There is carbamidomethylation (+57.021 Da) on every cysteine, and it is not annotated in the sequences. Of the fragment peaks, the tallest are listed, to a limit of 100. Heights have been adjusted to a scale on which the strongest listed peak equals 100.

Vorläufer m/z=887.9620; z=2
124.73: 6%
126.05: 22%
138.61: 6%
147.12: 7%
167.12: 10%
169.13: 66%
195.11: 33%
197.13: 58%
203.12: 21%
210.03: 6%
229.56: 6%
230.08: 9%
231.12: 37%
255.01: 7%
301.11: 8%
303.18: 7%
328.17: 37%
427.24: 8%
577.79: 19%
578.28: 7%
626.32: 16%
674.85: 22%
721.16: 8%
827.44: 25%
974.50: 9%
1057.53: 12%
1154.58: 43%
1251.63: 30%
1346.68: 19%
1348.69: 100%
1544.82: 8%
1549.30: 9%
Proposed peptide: VMPVPPPPPATTASEQR
Estimated probability: 0.90
PTMs: none
Elemental formula: C78H127N21O24S
Mass error: +0.6 ppm
Explained intensity: 77%
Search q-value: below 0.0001
Taxon: Leishmania tarentolae
Peak labels: 167.12 = int(PP-CO), 169.13 = int(PV-CO), 195.11 = int(PP), 197.13 = int(PV), 203.12 = a2, 231.12 = b2, 303.18 = y2, 328.17 = b3, 427.24 = b4, 577.79 = y11^2, 626.32 = y12^2, 674.85 = y13^2, 1057.53 = y10, 1154.58 = y11, 1251.63 = y12, 1348.69 = y13, 1544.82 = y15
Probably co-isolated: DNAEPTSSFPAPSAATGR, charge 2, m/z 888.41; its peaks: 230.08 = b2, 301.11 = b3, 827.44 = y9, 974.50 = y10, 1346.68 = y14

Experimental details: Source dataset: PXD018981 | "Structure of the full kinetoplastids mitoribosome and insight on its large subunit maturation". The study's record names Leishmania tarentolae and Trypanosoma cruzi cruzi. The protein sample was treated with trypsin for digestion. The data come from Q Exactive.